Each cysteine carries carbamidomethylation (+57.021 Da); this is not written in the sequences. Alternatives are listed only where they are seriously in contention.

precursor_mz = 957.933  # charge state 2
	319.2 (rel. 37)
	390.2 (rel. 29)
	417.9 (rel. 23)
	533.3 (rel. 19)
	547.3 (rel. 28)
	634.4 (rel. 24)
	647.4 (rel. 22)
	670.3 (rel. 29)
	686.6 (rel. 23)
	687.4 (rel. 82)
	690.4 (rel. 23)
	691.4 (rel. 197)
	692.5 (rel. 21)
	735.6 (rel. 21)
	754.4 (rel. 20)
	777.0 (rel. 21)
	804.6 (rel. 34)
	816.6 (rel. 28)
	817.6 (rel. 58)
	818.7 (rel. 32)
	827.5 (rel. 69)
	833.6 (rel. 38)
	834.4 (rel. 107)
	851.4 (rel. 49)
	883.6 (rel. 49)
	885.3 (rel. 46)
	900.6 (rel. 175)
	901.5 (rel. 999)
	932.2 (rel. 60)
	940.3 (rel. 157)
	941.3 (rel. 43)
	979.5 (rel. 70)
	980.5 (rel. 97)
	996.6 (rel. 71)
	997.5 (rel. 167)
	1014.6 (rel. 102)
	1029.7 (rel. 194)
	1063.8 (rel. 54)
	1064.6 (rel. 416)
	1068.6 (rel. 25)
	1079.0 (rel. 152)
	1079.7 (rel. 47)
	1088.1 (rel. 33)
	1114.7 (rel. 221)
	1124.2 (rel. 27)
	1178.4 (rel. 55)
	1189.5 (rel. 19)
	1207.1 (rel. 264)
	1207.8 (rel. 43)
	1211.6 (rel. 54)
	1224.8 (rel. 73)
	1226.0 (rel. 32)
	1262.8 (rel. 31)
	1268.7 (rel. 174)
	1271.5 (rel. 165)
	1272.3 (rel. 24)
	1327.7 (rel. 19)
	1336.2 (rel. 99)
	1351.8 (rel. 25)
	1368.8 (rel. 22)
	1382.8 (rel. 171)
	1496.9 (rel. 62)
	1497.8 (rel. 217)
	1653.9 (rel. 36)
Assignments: b3 (319.2), b5 (533.3), y4 (547.3), y5 (634.4), b6 (647.4), b7-NH3 (687.4), y6 (691.4), y6+i (692.5), y7 (804.6), y15(2+) (827.5), b8-H2O (833.6), b8-NH3 (834.4), b8 (851.4), y8-H2O (883.6), y8 (901.5), b9-H2O (996.6), b9-NH3 (997.5), b9 (1014.6), y9 (1064.6), y10 (1211.6), b11 (1224.8), y11 (1268.7), b13-NH3 (1351.8), b13 (1368.8), y12 (1382.8), y13 (1497.8), y15 (1653.9)
Top candidate: NFGVDNGFYPLGSCTMK[Label:13C(6)15N(2)], very high, 99%
Mods: a heavy SILAC label on K17
Explained intensity: 57%
Cleavages seen: 12 of 16
Source protein: Probable glycine dehydrogenase (decarboxylating) subunit 2 (gcvPB, A6QH79)
Neutral mass: 1913.851 Da
Residues whose order the peaks leave open: N1-F2, C14-K17

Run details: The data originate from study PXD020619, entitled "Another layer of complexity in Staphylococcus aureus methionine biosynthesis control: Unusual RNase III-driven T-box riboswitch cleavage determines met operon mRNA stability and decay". In terms of species, the sample is from Staphylococcus aureus subsp. aureus str. Newman. Recorded for this sample: strain: Newman; material: cells; medium: chemically defined medium without methionine; treatment: methionine addition after methionine deprivation; dose: 10 mM methionine. The protein sample was treated with trypsin for digestion. Fragments were measured at unit resolution, so match them within 0.5 m/z.